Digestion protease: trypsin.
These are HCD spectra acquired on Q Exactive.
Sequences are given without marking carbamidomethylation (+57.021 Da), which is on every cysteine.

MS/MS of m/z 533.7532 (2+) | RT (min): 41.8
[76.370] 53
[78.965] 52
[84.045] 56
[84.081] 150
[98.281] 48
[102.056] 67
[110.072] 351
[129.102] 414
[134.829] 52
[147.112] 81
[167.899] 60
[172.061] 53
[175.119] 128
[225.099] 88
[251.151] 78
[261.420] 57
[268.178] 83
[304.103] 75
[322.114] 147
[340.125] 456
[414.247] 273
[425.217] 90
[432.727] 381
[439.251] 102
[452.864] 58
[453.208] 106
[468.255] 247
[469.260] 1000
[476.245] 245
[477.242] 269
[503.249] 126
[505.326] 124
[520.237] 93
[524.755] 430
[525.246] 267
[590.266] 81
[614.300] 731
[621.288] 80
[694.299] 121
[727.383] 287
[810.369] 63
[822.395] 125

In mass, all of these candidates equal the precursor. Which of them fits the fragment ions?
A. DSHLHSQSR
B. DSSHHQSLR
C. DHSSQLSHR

A, which is DSHLHSQSR. Matching b and y ions: 9 for A, 3 for B and 4 for C.

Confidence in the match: 99%
Fragment matches:
- 84.05: imm(Q-NH3)
- 110.07: imm(H)
- 175.12: y(1)+
- 225.10: int SH
- 251.15: int HL
- 322.11: b(3)-H2O+
- 340.13: b(3)+
- 425.22: a(4)+
- 432.73: y(7)++
- 453.21: b(4)+
- 476.25: y(8)++
- 477.24: y(4)+
- 524.76: p-H2O++
- 525.25: p-NH3++
- 590.27: b(5)+
- 614.30: y(5)+
- 727.38: y(6)+